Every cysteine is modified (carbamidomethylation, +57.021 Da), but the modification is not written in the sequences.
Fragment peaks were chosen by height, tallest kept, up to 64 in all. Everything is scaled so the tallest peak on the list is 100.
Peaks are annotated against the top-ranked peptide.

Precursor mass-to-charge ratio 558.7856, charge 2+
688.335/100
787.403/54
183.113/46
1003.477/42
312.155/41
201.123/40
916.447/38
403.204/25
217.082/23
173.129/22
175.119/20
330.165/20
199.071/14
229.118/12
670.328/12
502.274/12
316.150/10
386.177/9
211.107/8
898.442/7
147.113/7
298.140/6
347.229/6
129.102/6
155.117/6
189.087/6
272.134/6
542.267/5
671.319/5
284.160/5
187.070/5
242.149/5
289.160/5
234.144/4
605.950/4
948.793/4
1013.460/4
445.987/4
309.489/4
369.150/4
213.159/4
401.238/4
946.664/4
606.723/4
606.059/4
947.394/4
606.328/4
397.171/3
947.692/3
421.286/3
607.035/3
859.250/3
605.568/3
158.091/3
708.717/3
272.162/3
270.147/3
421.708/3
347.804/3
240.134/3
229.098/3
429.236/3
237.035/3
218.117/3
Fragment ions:
ion	m/z
y1	175.12
y2	289.16
y3	403.20
y4	502.27
y6	688.34
y7	787.40
y8	916.45
y9	1003.48
b2	201.12
b3	330.17
b4	429.24
y1-NH3	158.09
y2-NH3	272.13
y3-NH3	386.18
y5-NH3	542.27
y6-H2O	670.33
y8-H2O	898.44
b2-H2O	183.11
b3-H2O	312.16
a2	173.13
a4	401.24
internal EG	187.07
internal SE-CO	189.09
internal SE-H2O	199.07
internal EV-H2O	211.11
internal SE	217.08
internal EV	229.12
internal SEV-H2O	298.14
internal SEV	316.15
Best hit: LSEVEGVNNR, probability 99%
Chemical formula: C45H77N15O18
Matched intensity: 82%
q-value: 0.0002
Order taken from the database: E5-G6

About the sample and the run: Digestion of the proteins employed trypsin. Data were collected with HCD fragmentation on Q Exactive.